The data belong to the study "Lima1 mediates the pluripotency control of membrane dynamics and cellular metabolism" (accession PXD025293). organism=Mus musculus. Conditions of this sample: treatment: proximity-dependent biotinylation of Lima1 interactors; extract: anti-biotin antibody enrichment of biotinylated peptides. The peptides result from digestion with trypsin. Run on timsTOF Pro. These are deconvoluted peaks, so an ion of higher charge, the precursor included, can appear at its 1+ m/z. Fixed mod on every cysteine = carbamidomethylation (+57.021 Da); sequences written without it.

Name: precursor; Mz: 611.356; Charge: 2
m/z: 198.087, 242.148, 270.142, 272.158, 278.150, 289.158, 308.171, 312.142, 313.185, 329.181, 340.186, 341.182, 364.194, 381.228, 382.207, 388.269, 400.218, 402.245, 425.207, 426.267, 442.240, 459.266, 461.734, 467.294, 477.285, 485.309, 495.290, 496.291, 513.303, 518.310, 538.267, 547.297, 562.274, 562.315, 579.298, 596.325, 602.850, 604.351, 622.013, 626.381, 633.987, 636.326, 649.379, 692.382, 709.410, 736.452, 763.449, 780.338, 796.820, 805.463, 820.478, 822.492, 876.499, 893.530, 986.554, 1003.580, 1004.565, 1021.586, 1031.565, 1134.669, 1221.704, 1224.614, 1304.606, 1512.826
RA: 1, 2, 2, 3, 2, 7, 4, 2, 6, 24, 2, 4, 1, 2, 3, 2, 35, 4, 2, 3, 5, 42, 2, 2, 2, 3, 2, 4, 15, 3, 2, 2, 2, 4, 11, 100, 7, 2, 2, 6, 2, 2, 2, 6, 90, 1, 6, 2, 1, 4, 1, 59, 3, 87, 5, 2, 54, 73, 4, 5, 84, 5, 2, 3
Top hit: SIQALIHGLNR
Conf.: 0.99
PTMs: none; Calculated monoisotopic mass: 1220.6990 Da; From protein: 26S proteasome non-ATPase regulatory subunit 14 (Psmd14, O35593); Protein's organism: Mus musculus; Order taken from the database: N10-R11
Fragment ions:
y5 596.325
y6 709.410
y8 893.530
p 1221.704
y9 1021.586
y7 822.492
y9-NH3 1004.565
y4 459.266
b4 400.218
b3 329.181
b5 513.303
y5-NH3 579.298
y2 289.158
b6 626.381
b7 763.449
internal IQA 313.185
y6-NH3 692.382
y4-NH3 442.240
y10 1134.669
internal IHG 308.171
y3 402.245
y7-NH3 805.463
b4-H2O 382.207
y8-NH3 876.499
a5 485.309
internal IQAL 426.267
b5-H2O 495.290
internal IQ 242.148